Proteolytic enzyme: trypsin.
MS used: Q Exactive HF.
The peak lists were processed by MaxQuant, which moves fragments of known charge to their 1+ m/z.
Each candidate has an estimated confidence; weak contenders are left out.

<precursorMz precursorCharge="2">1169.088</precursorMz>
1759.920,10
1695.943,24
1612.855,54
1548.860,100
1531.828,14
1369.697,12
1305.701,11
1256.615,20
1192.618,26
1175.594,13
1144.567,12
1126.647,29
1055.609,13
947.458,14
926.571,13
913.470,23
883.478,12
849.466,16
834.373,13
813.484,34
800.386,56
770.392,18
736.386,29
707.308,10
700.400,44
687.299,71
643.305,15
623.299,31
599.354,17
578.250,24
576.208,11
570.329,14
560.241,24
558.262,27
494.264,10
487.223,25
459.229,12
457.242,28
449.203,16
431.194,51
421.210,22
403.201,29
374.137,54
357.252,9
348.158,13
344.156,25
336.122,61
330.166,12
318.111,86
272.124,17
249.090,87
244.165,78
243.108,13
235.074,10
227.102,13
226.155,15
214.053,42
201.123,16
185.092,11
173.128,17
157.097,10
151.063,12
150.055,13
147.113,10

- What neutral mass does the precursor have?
  The m/z less the proton mass (1.00728), all multiplied by 2, is 2336.161 Da.

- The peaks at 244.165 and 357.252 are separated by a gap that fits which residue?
  Spacing 113.087 -> leucine or isoleucine (L/I), residue mass 113.084.

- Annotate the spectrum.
  1548.860 y14-CH4SO | 249.090 b2 | 318.111 b3-H2O | 244.165 y2 | 687.299 internal PEM(ox)LAE | 336.122 b3 | 374.137 internal PEM(ox) | 1612.855 y14 | 431.194 b4-H2O | 700.400 y6 | 813.484 y7 | 1126.647 y10 | 457.242 internal ITNQ | 558.262 internal PEM(ox)LA | 344.156 internal TNQ | 487.223 internal PEM(ox)L | 578.250 b5 | 560.241 b5-H2O | 421.210 a4 | 599.354 y5 | 173.128 internal SI-CO | 272.124 b3-CH4SO | 449.203 b4 | 201.123 internal SI | 226.155 y2-H2O | 227.102 internal PE | 243.108 internal NQ | 348.158 internal M(ox)SI | 1055.609 y9 | 926.571 y8 | 330.166 internal SIE | 185.092 b2-CH4SO | 147.113 y1 | 1759.920 y15 | 235.074 internal M(ox)S | 707.308 b6-H2O | 357.252 y3

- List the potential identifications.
  TM(ox)SIEFPEM(ox)LAEIITNQIPK, high